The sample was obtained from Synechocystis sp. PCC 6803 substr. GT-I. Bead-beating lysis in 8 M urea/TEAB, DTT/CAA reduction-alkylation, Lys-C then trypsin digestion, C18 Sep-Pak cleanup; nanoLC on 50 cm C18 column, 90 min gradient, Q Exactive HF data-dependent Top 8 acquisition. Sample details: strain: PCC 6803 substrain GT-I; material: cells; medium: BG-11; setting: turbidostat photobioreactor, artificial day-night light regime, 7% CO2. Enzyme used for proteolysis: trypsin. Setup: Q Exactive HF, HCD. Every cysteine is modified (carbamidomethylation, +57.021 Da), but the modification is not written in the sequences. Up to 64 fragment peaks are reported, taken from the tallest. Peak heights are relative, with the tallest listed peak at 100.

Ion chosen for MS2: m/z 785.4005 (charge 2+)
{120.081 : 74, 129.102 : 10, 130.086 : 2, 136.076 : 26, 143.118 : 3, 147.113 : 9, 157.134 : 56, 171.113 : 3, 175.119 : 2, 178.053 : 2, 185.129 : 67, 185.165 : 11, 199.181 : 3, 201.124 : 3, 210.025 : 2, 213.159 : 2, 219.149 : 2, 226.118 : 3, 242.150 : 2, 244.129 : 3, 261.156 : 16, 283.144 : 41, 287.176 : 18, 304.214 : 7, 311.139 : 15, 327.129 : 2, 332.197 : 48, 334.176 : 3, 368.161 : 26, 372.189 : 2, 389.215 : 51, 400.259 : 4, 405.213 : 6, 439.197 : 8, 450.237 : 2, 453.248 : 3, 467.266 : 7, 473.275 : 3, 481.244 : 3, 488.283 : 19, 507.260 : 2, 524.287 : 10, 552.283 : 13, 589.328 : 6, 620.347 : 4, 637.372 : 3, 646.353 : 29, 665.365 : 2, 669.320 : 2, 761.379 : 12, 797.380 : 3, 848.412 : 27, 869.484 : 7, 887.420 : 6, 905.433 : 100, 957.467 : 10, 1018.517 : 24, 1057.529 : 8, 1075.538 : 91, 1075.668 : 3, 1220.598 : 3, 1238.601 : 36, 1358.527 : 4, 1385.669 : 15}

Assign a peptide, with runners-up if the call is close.
* AIFYGLGSDGTVGANK (prob. 99%)

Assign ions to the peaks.
| m/z | ion |
|---|---|
| 905.433 | y10 |
| 1075.538 | y12 |
| 120.081 | F immonium |
| 185.129 | b2 |
| 157.134 | a2 |
| 389.215 | y4 |
| 332.197 | b3 |
| 283.144 | internal-FY-CO |
| 1238.601 | b13 |
| 646.353 | y7 |
| 848.412 | y9 |
| 368.161 | internal-FYG |
| 136.076 | Y immonium |
| 1018.517 | y11 |
| 488.283 | y5 |
| 261.156 | y2 |
| 1385.669 | y14 |
| 311.139 | internal-FY |
| 552.283 | b5 |
| 761.379 | y8 |
| 524.287 | a5 |
| 129.102 | y1-H2O |
| 147.113 | y1 |
| 1057.529 | y12-H2O |
| 887.420 | y10-H2O |
| 589.328 | y6 |
| 171.113 | internal-GL |
| 481.244 | internal-IFYG |
| 637.372 | a6 |
| 334.176 | internal-YGL |
| 201.124 | internal-TV |
| 143.118 | internal-GL-CO |
| 244.129 | y2-NH3 |
| 1220.598 | b13-H2O |
| 372.189 | y4-NH3 |
| 130.086 | y1-NH3 |
| 665.365 | b6 |

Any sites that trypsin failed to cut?
The peptide contains none.

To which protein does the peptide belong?
Putative pyruvate-flavodoxin oxidoreductase (nifJ, P52965), residues 420 to 435.